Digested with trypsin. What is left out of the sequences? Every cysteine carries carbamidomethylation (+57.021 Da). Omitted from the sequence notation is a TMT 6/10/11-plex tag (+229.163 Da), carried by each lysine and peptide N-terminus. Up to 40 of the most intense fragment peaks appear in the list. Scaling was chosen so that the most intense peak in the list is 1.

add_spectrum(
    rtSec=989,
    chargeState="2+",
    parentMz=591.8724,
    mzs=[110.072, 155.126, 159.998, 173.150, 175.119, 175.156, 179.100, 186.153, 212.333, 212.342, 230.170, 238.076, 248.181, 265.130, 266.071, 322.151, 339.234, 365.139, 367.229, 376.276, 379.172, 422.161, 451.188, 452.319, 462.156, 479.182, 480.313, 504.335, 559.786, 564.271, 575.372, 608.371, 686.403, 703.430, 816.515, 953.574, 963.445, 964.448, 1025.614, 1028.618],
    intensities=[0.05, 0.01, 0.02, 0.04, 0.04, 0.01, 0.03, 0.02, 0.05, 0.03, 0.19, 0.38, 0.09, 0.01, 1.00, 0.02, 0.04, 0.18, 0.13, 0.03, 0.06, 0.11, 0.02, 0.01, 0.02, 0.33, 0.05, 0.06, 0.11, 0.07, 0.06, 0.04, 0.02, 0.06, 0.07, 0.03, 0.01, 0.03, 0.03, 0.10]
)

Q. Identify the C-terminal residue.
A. Lysine, i.e. K.

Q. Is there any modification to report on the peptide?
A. No, none to report.

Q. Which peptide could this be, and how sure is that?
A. HIQAGAK
Conf.: high

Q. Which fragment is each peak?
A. {"imm(H)": 110.072, "cleaved tag": 230.170, "a1": 339.234, "b1": 367.229, "y1": 376.276, "a2": 452.319, "b2": 480.313, "y3": 504.335, "y4": 575.372, "b3": 608.371, "y5-NH3": 686.403, "y5": 703.430, "y6": 816.515}